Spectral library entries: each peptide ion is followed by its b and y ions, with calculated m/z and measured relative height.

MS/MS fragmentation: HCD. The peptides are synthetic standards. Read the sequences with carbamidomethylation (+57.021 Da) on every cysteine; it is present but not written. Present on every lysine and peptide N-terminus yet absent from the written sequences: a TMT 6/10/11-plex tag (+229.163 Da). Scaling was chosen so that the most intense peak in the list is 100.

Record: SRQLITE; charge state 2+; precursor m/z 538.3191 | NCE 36
148.060 28 y1
249.108 94 y2
357.727 100 b4++
414.269 74 b5++
464.793 70 b6++
473.303 34 b2
601.362 9 b3
714.446 32 b4
827.530 32 b5

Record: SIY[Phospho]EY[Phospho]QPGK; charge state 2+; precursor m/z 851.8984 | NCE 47
317.202 100 b1
376.276 37 y1
430.286 50 b2
433.297 18 y2
530.350 93 y3
658.409 4 y4
673.316 15 b3
802.359 19 b4
901.438 1 y5
1045.388 2 b5
1173.447 1 b6

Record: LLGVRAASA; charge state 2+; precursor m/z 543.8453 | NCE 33
177.087 66 y2
248.124 10 y3
343.254 100 b1
384.768 87 b5++
420.287 12 b6++
455.805 35 b7++
456.338 43 b2
475.262 8 y5
499.321 61 b8++
513.360 37 b3
574.331 7 y6
612.428 42 b4
631.352 64 y7
744.436 98 y8

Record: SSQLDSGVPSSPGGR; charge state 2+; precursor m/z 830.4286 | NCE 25
175.119 8 y1
232.140 1 y2
317.202 15 b1
386.215 21 y4
404.234 8 b2
473.247 6 y5
532.293 13 b3
560.279 2 y6
645.377 13 b4
657.331 62 y7
760.404 100 b5
813.421 9 y9
847.436 6 b6
900.453 87 y10
904.457 8 b7
1003.526 53 b8
1015.480 11 y11
1128.564 6 y12
1256.623 5 y13
1274.643 8 b11
1343.655 7 y14
1485.738 2 b14

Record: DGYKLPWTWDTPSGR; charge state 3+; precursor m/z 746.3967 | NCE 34
175.119 18 y1
232.140 3 y2
259.140 3 y5++
319.172 2 y3
345.197 23 b1
402.219 5 b2
416.225 18 y4
461.774 39 b4++
517.273 100 y5
518.316 57 b5++
565.282 5 b3
566.842 8 b6++
601.783 1 y10++
632.300 8 y6
659.882 17 b7++
710.405 11 b8++
803.445 2 b9++
818.379 7 y7
836.954 1 y12++
860.959 25 b10++
911.482 3 b11++
919.427 8 y8
922.540 3 b4
946.996 3 y14++
1032.036 4 b14++
1035.624 4 b5
1105.506 2 y9
1202.559 9 y10